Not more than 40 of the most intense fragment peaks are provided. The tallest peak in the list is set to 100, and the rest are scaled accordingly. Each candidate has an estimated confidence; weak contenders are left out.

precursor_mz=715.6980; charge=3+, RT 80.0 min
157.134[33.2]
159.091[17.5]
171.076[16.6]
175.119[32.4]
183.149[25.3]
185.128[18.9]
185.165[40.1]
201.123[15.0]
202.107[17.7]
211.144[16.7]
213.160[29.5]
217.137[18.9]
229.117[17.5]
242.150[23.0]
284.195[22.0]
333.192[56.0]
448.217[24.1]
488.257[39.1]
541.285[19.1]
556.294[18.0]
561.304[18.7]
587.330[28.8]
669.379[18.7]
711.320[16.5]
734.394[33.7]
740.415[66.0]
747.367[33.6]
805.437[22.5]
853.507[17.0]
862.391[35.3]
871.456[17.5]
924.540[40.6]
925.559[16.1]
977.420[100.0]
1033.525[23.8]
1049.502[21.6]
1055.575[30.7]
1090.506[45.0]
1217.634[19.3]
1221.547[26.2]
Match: AIKPLGC[+57.0215]LAMIDDGELDWK 99%
Modified residues: carbamidomethylation on C7; Elemental formula: C95H153N23O29S2; Monoisotopic mass: 2144.0646 Da; Matched intensity: 55%; Protein's organism: Ectocarpus siliculosus; Measured neutral mass: 2144.072 Da
Ion assignments:
157.134[33.2] [a2]
159.091[17.5] [W immonium]
171.076[16.6] [unknown]
175.119[32.4] [unknown]
183.149[25.3] [internal PL-CO]
185.128[18.9] [b2]
185.165[40.1] [unknown]
201.123[15.0] [internal ID-CO]
202.107[17.7] [unknown]
211.144[16.7] [internal PL]
213.160[29.5] [unknown]
217.137[18.9] [unknown]
229.117[17.5] [internal ID]
242.150[23.0] [unknown]
284.195[22.0] [unknown]
333.192[56.0] [y2]
448.217[24.1] [y3]
488.257[39.1] [unknown]
541.285[19.1] [unknown]
556.294[18.0] [unknown]
561.304[18.7] [y4]
587.330[28.8] [unknown]
669.379[18.7] [unknown]
711.320[16.5] [unknown]
734.394[33.7] [unknown]
740.415[66.0] [b7]
747.367[33.6] [y6]
805.437[22.5] [unknown]
853.507[17.0] [unknown]
862.391[35.3] [y7]
871.456[17.5] [unknown]
924.540[40.6] [b9]
925.559[16.1] [unknown]
977.420[100.0] [y8]
1033.525[23.8] [unknown]
1049.502[21.6] [unknown]
1055.575[30.7] [b10]
1090.506[45.0] [y9]
1217.634[19.3] [unknown]
1221.547[26.2] [y10]

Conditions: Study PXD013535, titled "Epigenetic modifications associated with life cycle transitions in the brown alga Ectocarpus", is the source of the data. Taxon: Ectocarpus siliculosus. Sample details: strain: Ec32; material: histones from isolated nuclei; extract: acid-extracted histones, SDS-PAGE gel band, protease digest. Proteolysis: trypsin. Fragmentation by HCD; spectra measured on Q Exactive HF-X.